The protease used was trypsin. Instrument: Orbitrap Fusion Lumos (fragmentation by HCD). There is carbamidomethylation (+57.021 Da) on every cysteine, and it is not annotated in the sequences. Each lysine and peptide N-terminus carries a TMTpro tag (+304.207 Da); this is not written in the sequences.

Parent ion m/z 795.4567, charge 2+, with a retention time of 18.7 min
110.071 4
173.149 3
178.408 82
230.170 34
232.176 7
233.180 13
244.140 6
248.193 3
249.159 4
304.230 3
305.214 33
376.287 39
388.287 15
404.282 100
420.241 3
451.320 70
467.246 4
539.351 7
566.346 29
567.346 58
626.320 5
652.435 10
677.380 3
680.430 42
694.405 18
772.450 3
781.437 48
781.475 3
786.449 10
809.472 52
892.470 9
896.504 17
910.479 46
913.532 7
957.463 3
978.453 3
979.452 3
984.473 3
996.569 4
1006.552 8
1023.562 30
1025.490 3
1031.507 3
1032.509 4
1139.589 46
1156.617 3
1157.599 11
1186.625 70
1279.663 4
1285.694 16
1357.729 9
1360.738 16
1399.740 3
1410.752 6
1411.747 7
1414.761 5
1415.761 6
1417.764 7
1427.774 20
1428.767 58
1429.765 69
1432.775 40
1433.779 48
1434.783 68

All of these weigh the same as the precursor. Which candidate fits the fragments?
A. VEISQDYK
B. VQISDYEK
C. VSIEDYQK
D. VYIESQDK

Final answer: D, VYIESQDK.

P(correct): 0.99
Marked peaks: {"cleaved tag": 305.21, "a1": 376.29, "b1": 404.28, "y1": 451.32, "a2": 539.35, "y2": 566.35, "b2": 567.35, "a3": 652.44, "y3-NH3": 677.38, "b3": 680.43, "y3": 694.41, "y4": 781.44, "a4": 781.48, "precursor-H2O++": 786.45, "b4": 809.47, "y5-H2O": 892.47, "b5": 896.50, "y5": 910.48, "b6-H2O": 1006.55, "y6": 1023.56, "b7": 1139.59, "y7": 1186.63}